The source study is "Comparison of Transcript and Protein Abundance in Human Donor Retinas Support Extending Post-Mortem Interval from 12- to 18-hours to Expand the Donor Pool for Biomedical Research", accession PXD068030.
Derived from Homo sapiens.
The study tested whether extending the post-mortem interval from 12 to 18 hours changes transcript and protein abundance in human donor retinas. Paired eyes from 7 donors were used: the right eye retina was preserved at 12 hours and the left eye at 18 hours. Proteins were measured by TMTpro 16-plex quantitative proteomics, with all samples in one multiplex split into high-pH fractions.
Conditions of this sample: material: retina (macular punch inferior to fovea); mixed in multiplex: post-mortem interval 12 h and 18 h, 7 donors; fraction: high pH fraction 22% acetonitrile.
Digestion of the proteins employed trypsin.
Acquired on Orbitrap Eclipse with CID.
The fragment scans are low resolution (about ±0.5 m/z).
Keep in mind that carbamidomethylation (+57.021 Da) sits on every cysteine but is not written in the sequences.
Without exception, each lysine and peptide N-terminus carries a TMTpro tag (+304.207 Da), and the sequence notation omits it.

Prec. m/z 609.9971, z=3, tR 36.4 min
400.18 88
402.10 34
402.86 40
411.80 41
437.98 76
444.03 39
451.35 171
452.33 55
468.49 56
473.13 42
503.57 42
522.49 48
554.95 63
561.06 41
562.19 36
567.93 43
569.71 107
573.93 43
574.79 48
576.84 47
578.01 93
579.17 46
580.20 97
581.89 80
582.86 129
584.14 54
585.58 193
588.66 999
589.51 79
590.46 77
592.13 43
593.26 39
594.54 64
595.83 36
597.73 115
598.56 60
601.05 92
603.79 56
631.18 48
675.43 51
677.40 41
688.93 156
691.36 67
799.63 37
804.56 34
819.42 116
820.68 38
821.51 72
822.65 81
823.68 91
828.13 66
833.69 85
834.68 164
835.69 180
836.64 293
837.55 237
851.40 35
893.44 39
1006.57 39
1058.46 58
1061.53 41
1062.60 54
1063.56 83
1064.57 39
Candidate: ASDESVLSM(ox)HK, 95%
PTMs: oxidation on M9
Formula: C65[13C]14H132N16[15N]4O26S
Intensity explained: 27%
Bonds covered: 4 of 10
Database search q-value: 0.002
Protein match: Bifunctional epoxide hydrolase 2 (EPHX2, P34913)
Protein positions: 411-421
Precursor neutral mass: 1826.969 Da
Stretches of unproven order: A1-V6, S8-M9
What each peak is: 451.35 (y1), 588.66 (y2), 822.65 (y4), 468.49 (y5++), 893.44 (b6), 1006.57 (b7), 804.56 (y4-H2O), 452.33 (y1 iso1), 589.51 (y2 iso1)